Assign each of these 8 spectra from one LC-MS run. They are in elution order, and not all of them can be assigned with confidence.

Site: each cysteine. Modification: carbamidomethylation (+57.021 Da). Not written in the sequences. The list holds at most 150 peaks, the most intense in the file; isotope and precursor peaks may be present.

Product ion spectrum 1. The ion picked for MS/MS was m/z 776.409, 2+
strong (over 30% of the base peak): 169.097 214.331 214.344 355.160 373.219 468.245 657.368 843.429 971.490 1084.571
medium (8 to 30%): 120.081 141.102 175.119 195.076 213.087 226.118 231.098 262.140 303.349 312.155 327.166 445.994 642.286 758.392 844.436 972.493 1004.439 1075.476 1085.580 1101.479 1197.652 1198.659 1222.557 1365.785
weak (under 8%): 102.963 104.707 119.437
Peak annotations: 175.119 is y1 +R; 373.219 is y3 +PT; 657.368 is y6 +GQV; 843.429 is y8 +GE; 971.490 is y9 +Q; 1084.571 is y10 +L; 1197.652 is y11 +I; 169.097 is b2 +(+26)-AA; 226.118 is b3 +G; 355.160 is b4 +E; 468.245 is b5 +I; 141.102 is a2; 327.166 is a4; 844.436 is y8 13C; 972.493 is y9 13C; 1085.580 is y10 13C; 1198.659 is y11 13C
Best match: (+26)-AAGEILQGEGQVPTR (0.85)
Modifications: an acetaldehyde adduct on the N-terminus
Intensity explained: 62%
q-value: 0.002

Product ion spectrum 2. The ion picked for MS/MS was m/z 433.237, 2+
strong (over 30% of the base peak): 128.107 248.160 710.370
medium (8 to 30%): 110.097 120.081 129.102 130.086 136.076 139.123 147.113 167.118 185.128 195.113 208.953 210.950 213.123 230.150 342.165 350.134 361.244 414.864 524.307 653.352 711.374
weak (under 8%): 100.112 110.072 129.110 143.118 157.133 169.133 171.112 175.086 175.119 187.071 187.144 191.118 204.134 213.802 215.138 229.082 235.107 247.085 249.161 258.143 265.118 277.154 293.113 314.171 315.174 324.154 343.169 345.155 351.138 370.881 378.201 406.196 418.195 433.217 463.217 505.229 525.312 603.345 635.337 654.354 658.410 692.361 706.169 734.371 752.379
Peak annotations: 147.113 is y1 +K; 248.160 is y2 +T; 361.244 is y3 +L; 524.307 is y4 +Y; 653.352 is y5 +E; 710.370 is y6 +G; 213.123 is b2 +(ac)-LG; 342.165 is b3 +E; 505.229 is b4 +Y; 129.102 is y1-H2O; 130.086 is y1-NH3; 230.150 is y2-H2O; 635.337 is y5-H2O; 692.361 is y6-H2O; 195.113 is b2-H2O; 324.154 is b3-H2O; 128.107 is a1; 185.128 is a2; 314.171 is a3; 187.071 is int GE; 187.144 is int LT-CO; 215.138 is int LT; 249.161 is int YL-CO; 265.118 is int EY-CO; 277.154 is int YL; 293.113 is int EY; 350.134 is int GEY; 378.201 is int YLT; 406.196 is int EYL; 463.217 is int GEYL; 136.076 is imm. Y; 129.110 is a1 13C; 343.169 is b3 13C; 351.138 is int GEY 13C; 525.312 is y4 13C; 654.354 is y5 13C; 711.374 is y6 13C
Best match: (ac)-LGEYLTK (0.85)
Modifications: acetylation on the N-terminus
Intensity explained: 78%
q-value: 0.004

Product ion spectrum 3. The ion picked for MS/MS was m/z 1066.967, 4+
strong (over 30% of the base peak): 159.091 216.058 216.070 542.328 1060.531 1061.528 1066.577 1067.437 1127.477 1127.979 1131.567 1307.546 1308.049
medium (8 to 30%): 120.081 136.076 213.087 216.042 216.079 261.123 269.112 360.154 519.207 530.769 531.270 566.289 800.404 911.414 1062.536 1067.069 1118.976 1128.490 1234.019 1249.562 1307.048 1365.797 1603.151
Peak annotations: 542.328 is y5; 800.404 is y7 +EE; 1060.531 is y9 +PY; 530.769 is y9++; 1131.567 is y10 +A; 566.289 is y10++; 1127.477 is b20++; 1307.048 is b23++ +PDF; 1118.976 is b20-NH3++; 213.087 is int PD; 261.123 is int PY; 360.154 is int PDF; 519.207 is int PYEE; 120.081 is imm. F; 136.076 is imm. Y; 159.091 is imm. W; 531.270 is y9++ 13C; 1061.528 is y9 13C; 1062.536 is y9 13C2; 1127.979 is b20++ 13C; 1128.490 is b20++ 13C2; 1307.546 is b23++ 13C; 1308.049 is b23++ 13C2
Best match: FNQHTSWPVQAGHGCIGCSEPDFWDSMAPYEEPLANK selected as M+2 (0.55)

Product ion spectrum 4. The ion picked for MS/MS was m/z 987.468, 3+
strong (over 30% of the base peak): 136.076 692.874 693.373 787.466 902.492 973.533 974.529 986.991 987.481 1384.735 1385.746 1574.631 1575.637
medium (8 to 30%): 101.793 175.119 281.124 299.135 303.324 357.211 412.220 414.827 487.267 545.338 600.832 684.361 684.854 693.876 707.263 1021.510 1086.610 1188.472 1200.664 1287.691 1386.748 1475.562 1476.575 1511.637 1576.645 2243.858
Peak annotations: 175.119 is y1 +R; 545.338 is y4 +IKE; 787.466 is y6 +EI; 902.492 is y7 +D; 973.533 is y8 +A; 487.267 is y8++; 1086.610 is y9 +I; 1200.664 is y10 +N; 600.832 is y10++; 1287.691 is y11 +S; 1384.735 is y12 +P; 692.874 is y12++; 1021.510 is y17++; 1475.562 is b12; 1574.631 is b13 +V; 684.361 is y12-NH3++; 281.124 is int PSN-H2O; 299.135 is int PSN; 412.220 is int PSNI; 136.076 is imm. Y; 693.373 is y12++ 13C; 693.876 is y12++ 13C2; 974.529 is y8 13C; 1385.746 is y12 13C; 1386.748 is y12 13C2; 1476.575 is b12 13C; 1575.637 is b13 13C; 1576.645 is b13 13C2
Best match: GTYSM(ox)VFDHYEEVPSNIADEIIKER selected as M+2 (0.90)
Modifications: oxidation on M5
Intensity explained: 81%
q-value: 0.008

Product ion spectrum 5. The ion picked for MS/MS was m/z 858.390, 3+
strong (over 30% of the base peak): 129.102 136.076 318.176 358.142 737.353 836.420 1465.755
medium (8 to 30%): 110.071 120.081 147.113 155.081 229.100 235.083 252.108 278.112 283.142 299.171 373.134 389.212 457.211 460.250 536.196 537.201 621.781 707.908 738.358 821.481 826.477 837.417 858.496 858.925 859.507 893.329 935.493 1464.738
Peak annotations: 147.113 is y1 +K; 318.176 is y3 +GN; 389.212 is y4 +A; 460.250 is y5 +A; 737.353 is y7 +NY; 836.420 is y8 +V; 935.493 is y9 +V; 621.781 is y11++ +CM(ox); 278.112 is b2 +YN; 536.196 is b4 +EE; 893.329 is b7 +PME; 129.102 is y1-H2O; 155.081 is int GP; 229.100 is int PM; 358.142 is int EPM; 373.134 is int NEE; 457.211 is int PMEV; 136.076 is imm. Y; 537.201 is b4 13C; 738.358 is y7 13C; 837.417 is y8 13C
Best match: YNEEPMEVGPLACM(ox)VVNYAAGNK selected as M+1 (0.98)
Modifications: oxidation on M14
Intensity explained: 72%
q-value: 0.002

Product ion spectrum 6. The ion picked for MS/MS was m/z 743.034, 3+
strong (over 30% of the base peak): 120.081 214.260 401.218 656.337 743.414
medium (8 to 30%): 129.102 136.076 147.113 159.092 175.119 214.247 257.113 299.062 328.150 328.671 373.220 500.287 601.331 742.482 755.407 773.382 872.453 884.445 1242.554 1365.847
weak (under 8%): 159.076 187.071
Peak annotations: 175.119 is y1 +R; 373.220 is y3 +TP; 656.337 is y6 +PAD; 328.671 is y6++; 755.407 is y7 +V; 884.445 is y8 +E; 1242.554 is y12; 401.218 is b3 +(+26)-IFN; 500.287 is b4 +V; 601.331 is b5 +T; 773.382 is b7 +GD; 872.453 is b8 +V; 159.076 is int TG; 187.071 is int GE; 120.081 is imm. F
Best match: (+26)-IFNVTGDVIDGGEEVPADTPR (0.90)
Modifications: an acetaldehyde adduct on the N-terminus
Intensity explained: 59%
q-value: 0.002

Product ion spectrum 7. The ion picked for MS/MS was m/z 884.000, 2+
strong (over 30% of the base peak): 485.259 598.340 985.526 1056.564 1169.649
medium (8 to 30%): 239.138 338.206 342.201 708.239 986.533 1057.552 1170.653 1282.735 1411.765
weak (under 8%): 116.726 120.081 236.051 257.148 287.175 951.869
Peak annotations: 985.526 is y9; 1056.564 is y10 +A; 1169.649 is y11 +I; 1282.735 is y12 +L; 1411.765 is y13 +E; 257.148 is b2 +(ac)-LT; 485.259 is b4 +VE; 598.340 is b5 +L; 239.138 is b2-H2O; 338.206 is b3-H2O; 342.201 is int VEL; 986.533 is y9 13C; 1170.653 is y11 13C
Best match: (ac)-LTVELIAPIALEEGTR (0.40)

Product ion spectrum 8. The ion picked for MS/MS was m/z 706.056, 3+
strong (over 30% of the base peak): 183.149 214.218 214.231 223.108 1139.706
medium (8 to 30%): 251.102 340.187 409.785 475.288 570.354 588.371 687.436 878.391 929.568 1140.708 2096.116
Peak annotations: 475.288 is y4; 588.371 is y5 +I; 687.436 is y6 +V; 929.568 is y8 +EI; 1139.706 is y10 +PL; 570.354 is y10++; 251.102 is b2 +SY; 878.391 is b8; 223.108 is a2; 340.187 is int PLE; 1140.708 is y10 13C
Best match: SYIDN(deam)GNLVPLEIVINTIK (0.75) / SYIDNGN(deam)LVPLEIVINTIK (0.10)

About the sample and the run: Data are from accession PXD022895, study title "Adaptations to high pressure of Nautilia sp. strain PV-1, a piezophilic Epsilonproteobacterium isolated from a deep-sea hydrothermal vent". Species: Nautilia sp. PV-1. Sample conditions: strain: PV-1; material: cells; genome: NZ_CP026530. Digest: trypsin. Data were collected on Q Exactive HF.